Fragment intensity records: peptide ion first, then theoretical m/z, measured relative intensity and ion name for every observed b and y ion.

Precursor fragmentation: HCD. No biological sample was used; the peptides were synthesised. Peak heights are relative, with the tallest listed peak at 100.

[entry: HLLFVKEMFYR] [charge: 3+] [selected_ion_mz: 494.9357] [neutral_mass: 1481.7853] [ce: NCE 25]
mass                 RelativeIntensity    annotation
==============================================================
175.1190             12.0                 y1
251.1503             57.0                 b2
338.1823             16.0                 y2
364.2343             15.0                 b3
369.7367             1.0                  b6^2
373.1705             2.0                  y5^2
434.2580             36.0                 b7^2
437.2180             35.0                 y6^2
485.2507             46.0                 y3
486.7522             16.0                 y7^2
499.7782             14.0                 b8^2
511.3027             46.0                 b4
560.2864             19.0                 y8^2
610.3712             75.0                 b5
616.2912             75.0                 y4
616.8284             77.0                 y9^2
673.3705             43.0                 y10^2
738.4661             7.0                  b6
745.3338             100.0                y5
873.4287             25.0                 y6
972.4971             7.0                  y7
$$$$

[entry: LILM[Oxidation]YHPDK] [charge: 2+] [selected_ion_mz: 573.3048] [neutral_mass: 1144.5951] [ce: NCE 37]
mass                 RelativeIntensity    annotation
==============================================================
147.1128             19.0                 y1
227.1754             57.0                 b2
262.1397             19.0                 y2
340.2595             7.0                  b3
359.1925             100.0                y3
403.6787             4.0                  y6^2
460.2207             14.0                 y7^2
487.2949             3.0                  b4
496.2514             24.0                 y4
516.7628             1.0                  y8^2
659.3148             26.0                 y5
806.3502             26.0                 y6
919.4342             43.0                 y7
1032.5183            6.0                  y8
$$$$

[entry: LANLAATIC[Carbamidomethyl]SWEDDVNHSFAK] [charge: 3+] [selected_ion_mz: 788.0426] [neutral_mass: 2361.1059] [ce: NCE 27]
mass                 RelativeIntensity    annotation
==============================================================
147.1128             4.0                  y1
183.1128             2.0                  y3^2
185.1284             23.2                 b2
218.1499             6.1                  y2
299.1714             68.7                 b3
365.2183             4.0                  y3
412.2554             16.2                 b4
452.2504             6.1                  y4
483.2926             11.1                 b5
516.7409             1.0                  y9^2
554.3297             2.0                  b6
581.2622             1.0                  y10^2
589.3093             5.1                  y5
655.3774             2.0                  b7
674.3018             3.0                  y11^2
703.3522             8.1                  y6
717.8179             4.0                  y12^2
797.8332             26.3                 y13^2
802.4206             5.1                  y7
854.3752             22.2                 y14^2
904.8990             42.4                 y15^2
917.4476             7.1                  y8
940.4176             86.9                 y16^2
975.9362             100.0                y17^2
1032.4745            27.3                 y9
1089.4996            23.2                 y19^2
1125.0182            8.1                  y20^2
1161.5171            13.1                 y10
1347.5964            6.1                  y11
1434.6284            10.1                 y12
1594.6591            10.1                 y13
1707.7432            1.0                  y14
$$$$

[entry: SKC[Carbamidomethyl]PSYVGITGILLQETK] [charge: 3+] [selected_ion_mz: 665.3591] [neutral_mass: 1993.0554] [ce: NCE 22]
mass                 RelativeIntensity    annotation
==============================================================
147.1128             18.2                 y1
216.1343             18.2                 b2
377.2031             18.2                 y3
411.6944             9.1                  b7^2
440.2051             9.1                  b8^2
496.7471             27.3                 b9^2
501.7951             45.5                 y9^2
505.2617             45.5                 y4
547.2710             63.6                 b10^2
575.7817             27.3                 b11^2
618.3457             90.9                 y5
632.3237             36.4                 b12^2
688.8658             36.4                 b13^2
723.3130             18.2                 b6
731.4298             81.8                 y6
809.9562             18.2                 y15^2
822.3815             27.3                 b7
844.5139             27.3                 y7
879.4029             45.5                 b8
901.5353             100.0                y8
992.4870             36.4                 b9
1002.5830            63.6                 y9
1150.5562            18.2                 b11
1172.6885            18.2                 y11
$$$$

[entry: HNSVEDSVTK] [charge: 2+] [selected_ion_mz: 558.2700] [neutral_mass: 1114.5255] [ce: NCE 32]
mass                 RelativeIntensity    annotation
==============================================================
147.1128             48.0                 y1
248.1605             94.0                 y2
252.1091             61.0                 b2
339.1411             6.0                  b3
341.6432             1.0                  b6^2
347.2289             9.0                  y3
385.1592             3.0                  b7^2
434.2609             46.0                 y4
438.2096             5.0                  b4
485.2173             6.0                  b9^2
567.2521             9.0                  b5
678.3304             22.0                 y6
682.2791             22.0                 b6
769.3111             23.0                 b7
777.3989             20.0                 y7
864.4309             100.0                y8
868.3795             19.0                 b8
969.4272             7.0                  b9
978.4738             66.0                 y9
$$$$

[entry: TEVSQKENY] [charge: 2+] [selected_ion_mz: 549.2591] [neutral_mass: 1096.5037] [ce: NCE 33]
mass                 RelativeIntensity    annotation
==============================================================
182.0812             9.0                  y1
231.0975             100.0                b2
296.1241             3.0                  y2
330.1660             11.0                 b3
384.6798             1.0                  y6^2
417.1980             3.0                  b4
434.2140             4.0                  y7^2
458.7222             2.0                  b8^2
545.2566             1.0                  b5
553.2617             16.0                 y4
681.3203             10.0                 y5
768.3522             56.0                 y6
802.3941             7.0                  b7
867.4207             60.0                 y7
916.4371             7.0                  b8
996.4633             3.0                  y8
$$$$

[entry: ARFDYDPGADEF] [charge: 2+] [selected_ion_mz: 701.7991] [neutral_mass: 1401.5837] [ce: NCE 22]
mass                 RelativeIntensity    annotation
==============================================================
166.0863             18.0                 y1
228.1455             2.0                  b2
295.1288             7.0                  y2
410.1558             9.0                  y3
433.1956             1.0                  b7^2
461.7063             6.0                  b8^2
481.1929             2.0                  y4
490.2408             4.0                  b4
497.2249             10.0                 b9^2
538.2144             1.0                  y5
554.7383             20.0                 b10^2
619.2596             32.0                 b11^2
635.2672             55.0                 y6
653.3042             15.0                 b5
750.2941             10.0                 y7
768.3311             100.0                b6
865.3839             4.0                  b7
922.4053             11.0                 b8
993.4424             34.0                 b9
1108.4694            26.0                 b10
1237.5120            18.0                 b11
$$$$

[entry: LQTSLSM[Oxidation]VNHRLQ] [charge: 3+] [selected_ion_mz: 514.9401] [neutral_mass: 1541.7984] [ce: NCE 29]
mass                 RelativeIntensity    annotation
==============================================================
147.0764             6.0                  y1
242.1499             28.0                 b2
260.1605             3.0                  y2
334.1854             1.0                  y5^2
343.1976             3.0                  b3
416.2616             6.0                  y3
457.2373             3.0                  y7^2
500.7533             19.0                 y8^2
553.3205             8.0                  y4
557.2953             12.0                 y9^2
600.8113             21.0                 y10^2
642.3299             8.0                  b11^2
651.3351             100.0                y11^2
667.3634             10.0                 y5
715.3644             10.0                 y12^2
766.4318             5.0                  y6
913.4672             2.0                  y7
1000.4993            4.0                  y8
$$$$

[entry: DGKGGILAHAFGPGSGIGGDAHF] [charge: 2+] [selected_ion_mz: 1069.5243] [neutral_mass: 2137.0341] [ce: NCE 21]
mass                 RelativeIntensity    annotation
==============================================================
303.1452             16.0                 y2
374.1823             32.0                 y3
528.2776             9.0                  b6
546.2307             3.0                  y5
603.2521             12.0                 y6
641.3617             13.0                 b7
712.3988             15.0                 b8
716.3362             3.0                  y7
773.3577             5.0                  y8
849.4577             19.0                 b9
882.9368             6.0                  b20^2
890.9419             4.0                  y19^2
919.4526             20.0                 y20^2
920.4948             16.0                 b10
983.5001             7.0                  y21^2
986.9849             83.0                 b22^2
1012.0109            100.0                y22^2
1014.4639            12.0                 y11
1067.5632            22.0                 b11
1071.4854            22.0                 y12
1124.5847            9.0                  b12
1218.5538            12.0                 y13
1289.5909            13.0                 y14
1365.6909            3.0                  b15
1426.6498            8.0                  y15
1497.6870            6.0                  y16
$$$$